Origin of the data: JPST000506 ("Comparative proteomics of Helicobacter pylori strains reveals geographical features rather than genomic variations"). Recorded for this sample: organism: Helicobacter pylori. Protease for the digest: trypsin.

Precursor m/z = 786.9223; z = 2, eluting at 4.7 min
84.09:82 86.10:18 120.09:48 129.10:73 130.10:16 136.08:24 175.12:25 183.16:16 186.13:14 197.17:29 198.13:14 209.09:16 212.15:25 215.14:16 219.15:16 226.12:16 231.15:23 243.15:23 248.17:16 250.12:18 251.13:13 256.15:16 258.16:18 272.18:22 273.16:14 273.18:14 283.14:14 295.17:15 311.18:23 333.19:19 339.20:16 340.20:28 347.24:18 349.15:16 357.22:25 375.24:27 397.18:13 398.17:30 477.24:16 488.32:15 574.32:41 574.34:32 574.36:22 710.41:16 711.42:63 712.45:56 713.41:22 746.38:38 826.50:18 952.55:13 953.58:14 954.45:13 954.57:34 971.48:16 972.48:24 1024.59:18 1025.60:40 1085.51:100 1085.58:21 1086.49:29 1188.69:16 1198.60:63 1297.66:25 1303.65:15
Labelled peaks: 175.12: y1; 333.19: y3; 574.34: y6; 746.38: y8; 971.48: y10; 1085.51: y12; 1198.60: y13; 1297.66: y14; 375.24: b3; 488.32: b4; 954.45: y10-NH3; 477.24: y10-H2O++; 258.16: b2-H2O; 357.22: b3-H2O; 248.17: a2; 347.24: a3; 398.17: PQGD internal; 1086.49: y12 isotope
Candidate peptides:
* KFVIGGPQGDAGLTGR [99%]
Chemical formula: C69H113N21O21
Cleavages seen: 8 of 15
Cleavage: one end was not made by the enzyme
Order not shown by the fragments: K1-F2, P7-Q8, G9-D10, A11-L13, T14-G15